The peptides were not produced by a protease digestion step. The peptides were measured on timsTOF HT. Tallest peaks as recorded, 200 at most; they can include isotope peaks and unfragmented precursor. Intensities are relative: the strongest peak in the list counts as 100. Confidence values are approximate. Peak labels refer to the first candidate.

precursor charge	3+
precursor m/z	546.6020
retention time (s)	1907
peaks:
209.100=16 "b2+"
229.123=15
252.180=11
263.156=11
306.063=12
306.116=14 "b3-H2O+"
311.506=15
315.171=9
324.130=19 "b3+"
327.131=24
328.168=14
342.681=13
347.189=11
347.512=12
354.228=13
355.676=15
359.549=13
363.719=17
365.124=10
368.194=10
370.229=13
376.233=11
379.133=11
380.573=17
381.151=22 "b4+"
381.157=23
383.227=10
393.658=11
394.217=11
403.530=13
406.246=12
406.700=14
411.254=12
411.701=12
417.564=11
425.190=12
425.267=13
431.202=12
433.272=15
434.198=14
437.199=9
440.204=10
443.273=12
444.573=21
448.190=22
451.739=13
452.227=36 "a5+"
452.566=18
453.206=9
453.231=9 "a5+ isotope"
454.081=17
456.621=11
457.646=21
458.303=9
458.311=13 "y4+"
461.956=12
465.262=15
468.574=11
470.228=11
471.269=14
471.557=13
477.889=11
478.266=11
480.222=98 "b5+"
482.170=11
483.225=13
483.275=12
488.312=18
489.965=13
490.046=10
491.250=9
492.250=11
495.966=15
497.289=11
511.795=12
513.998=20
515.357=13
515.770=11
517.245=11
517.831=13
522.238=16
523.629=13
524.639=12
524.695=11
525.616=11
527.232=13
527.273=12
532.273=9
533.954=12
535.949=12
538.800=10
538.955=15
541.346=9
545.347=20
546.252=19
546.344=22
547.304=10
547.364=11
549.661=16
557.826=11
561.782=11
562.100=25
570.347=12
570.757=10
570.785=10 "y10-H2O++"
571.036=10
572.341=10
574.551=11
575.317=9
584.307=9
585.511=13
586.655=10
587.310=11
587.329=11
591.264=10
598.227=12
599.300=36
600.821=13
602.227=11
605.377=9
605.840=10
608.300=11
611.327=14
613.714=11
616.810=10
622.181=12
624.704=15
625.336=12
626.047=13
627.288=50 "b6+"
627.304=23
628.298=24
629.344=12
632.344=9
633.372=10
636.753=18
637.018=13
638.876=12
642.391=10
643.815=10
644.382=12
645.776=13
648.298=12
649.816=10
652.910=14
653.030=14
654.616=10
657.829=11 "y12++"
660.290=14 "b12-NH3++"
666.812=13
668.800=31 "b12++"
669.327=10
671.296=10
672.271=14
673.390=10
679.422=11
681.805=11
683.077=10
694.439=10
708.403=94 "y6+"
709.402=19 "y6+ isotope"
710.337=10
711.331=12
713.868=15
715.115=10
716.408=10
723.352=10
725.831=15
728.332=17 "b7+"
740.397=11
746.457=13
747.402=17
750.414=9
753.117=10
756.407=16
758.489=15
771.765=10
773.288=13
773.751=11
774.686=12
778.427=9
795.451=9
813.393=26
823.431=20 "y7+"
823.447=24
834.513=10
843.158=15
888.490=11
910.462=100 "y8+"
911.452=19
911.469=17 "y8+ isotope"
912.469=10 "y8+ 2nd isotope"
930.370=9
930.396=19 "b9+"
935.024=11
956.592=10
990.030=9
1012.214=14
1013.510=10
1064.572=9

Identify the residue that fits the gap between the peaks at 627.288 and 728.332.
Between the peaks lies a gap of 101.044, matching threonine (T), for which the residue mass is 101.048.

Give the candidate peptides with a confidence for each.
HADGVFTSDYSRLLG
Estimated confidence: 0.99